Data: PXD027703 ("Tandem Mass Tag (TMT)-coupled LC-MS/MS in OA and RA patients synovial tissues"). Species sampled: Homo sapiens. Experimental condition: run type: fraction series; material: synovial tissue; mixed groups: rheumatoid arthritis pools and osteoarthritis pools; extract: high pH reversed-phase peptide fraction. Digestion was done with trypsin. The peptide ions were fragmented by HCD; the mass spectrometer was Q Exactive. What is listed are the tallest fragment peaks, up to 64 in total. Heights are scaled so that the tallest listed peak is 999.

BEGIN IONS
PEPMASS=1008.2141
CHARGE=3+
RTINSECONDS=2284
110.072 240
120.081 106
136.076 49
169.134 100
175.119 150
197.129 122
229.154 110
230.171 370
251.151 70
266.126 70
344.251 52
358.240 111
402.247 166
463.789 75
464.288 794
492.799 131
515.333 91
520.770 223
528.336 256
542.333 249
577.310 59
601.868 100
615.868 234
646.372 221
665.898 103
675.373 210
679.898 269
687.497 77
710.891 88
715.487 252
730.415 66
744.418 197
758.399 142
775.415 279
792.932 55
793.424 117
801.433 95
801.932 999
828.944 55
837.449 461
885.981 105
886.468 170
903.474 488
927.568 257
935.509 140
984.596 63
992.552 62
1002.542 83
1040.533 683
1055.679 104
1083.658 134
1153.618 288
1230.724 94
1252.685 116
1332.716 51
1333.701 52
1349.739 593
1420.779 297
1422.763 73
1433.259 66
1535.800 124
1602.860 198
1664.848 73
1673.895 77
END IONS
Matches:
* [TMT6plex]-QK[TMT6plex]PDGVFQEDAPVIHQEMIGGLR [99%]
Formula: C128[13C]8H218N34[15N]2O39S | Calculated mass: 3021.6112 Da | Precursor error: +3.1 ppm | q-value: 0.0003 | Precursor neutral mass: 3021.620 Da
Fragment ions: 175.119 (y1), 402.247 (y4), 515.333 (y5), 646.372 (y6), 775.415 (y7), 903.474 (y8), 1040.533 (y9), 520.770 (y9^2+), 1153.618 (y10), 577.310 (y10^2+), 1252.685 (y11), 1349.739 (y12), 675.373 (y12^2+), 1420.779 (y13), 710.891 (y13^2+), 1535.800 (y14), 1664.848 (y15), 715.487 (b2), 927.568 (b4), 464.288 (b4^2+), 984.596 (b5), 492.799 (b5^2+), 1083.658 (b6), 542.333 (b6^2+), 1230.724 (b7), 615.868 (b7^2+), 679.898 (b8^2+), 744.418 (b9^2+), 1602.860 (b10), 801.932 (b10^2+), 1673.895 (b11), 837.449 (b11^2+), 885.981 (b12^2+), 935.509 (b13^2+), 1332.716 (y12-NH3), 792.932 (b10-H2O^2+), 793.424 (b10-NH3^2+), 828.944 (b11-NH3^2+), 687.497 (a2), 1002.542 (p-NH3^3+), 169.134 (PV-CO internal), 197.129 (PV internal), 251.151 (IH internal), 266.126 (HQ internal), 110.072 (Imm-H), 120.081 (Imm-F), 230.171 (whole tag)